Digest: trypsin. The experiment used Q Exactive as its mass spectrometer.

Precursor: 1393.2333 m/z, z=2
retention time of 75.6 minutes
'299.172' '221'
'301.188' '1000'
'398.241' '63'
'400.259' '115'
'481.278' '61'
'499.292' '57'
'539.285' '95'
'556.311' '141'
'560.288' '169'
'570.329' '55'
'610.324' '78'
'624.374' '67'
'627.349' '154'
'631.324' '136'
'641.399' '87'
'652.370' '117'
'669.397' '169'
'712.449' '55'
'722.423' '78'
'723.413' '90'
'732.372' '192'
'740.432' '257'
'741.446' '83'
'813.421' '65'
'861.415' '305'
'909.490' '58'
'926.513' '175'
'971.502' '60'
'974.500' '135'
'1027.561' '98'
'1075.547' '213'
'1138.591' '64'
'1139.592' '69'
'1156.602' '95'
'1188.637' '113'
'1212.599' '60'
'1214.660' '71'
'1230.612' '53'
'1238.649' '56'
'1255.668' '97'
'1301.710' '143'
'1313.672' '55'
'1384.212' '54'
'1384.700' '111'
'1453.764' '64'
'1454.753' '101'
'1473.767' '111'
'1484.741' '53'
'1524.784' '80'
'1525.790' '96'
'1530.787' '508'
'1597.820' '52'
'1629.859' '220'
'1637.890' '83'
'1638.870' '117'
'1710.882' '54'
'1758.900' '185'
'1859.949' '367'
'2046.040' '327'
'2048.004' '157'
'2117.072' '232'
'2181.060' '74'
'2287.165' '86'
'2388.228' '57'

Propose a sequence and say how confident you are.
IGQVTGLAWTEVGGDLLTIETAC[Carbamidomethyl]VPGK
Confidence in the match: confident
Also possible: nothing close

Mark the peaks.
299.172 (b3), 301.188 (y3), 398.241 (b4), 400.259 (y4), 481.278 (b5-H2O), 499.292 (b5), 539.285 (b6-NH3), 556.311 (b6), 560.288 (y5), 631.324 (y6), 641.399 (a7), 652.370 (b7-NH3), 669.397 (b7), 722.423 (b8-H2O), 723.413 (b8-NH3), 732.372 (y7), 740.432 (b8), 741.446 (b8 13C), 861.415 (y8), 909.490 (b9-NH3), 926.513 (b9), 974.500 (y9), 1027.561 (b10), 1075.547 (y10), 1138.591 (b11-H2O), 1139.592 (b11-H2O 13C), 1156.602 (b11), 1188.637 (y11), 1238.649 (b12-NH3), 1255.668 (b12), 1301.710 (y12), 1384.212 (p-H2O²⁺), 1384.700 (p-H2O²⁺ 13C), 1473.767 (y14), 1484.741 (b15), 1530.787 (y15), 1597.820 (b16), 1629.859 (y16), 1758.900 (y17), 1859.949 (y18), 2046.040 (y19), 2117.072 (y20), 2287.165 (y22), 2388.228 (y23)

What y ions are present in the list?
y3, y4, y5, y6, y7, y8, y9, y10, y11, y12, y14, y15, y16, y17, y18, y19, y20, y22 and y23.

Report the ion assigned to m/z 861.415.
The peak at m/z 861.415 belongs to y8, i.e. the last 8 residues (ETACVPGK), charge 1+.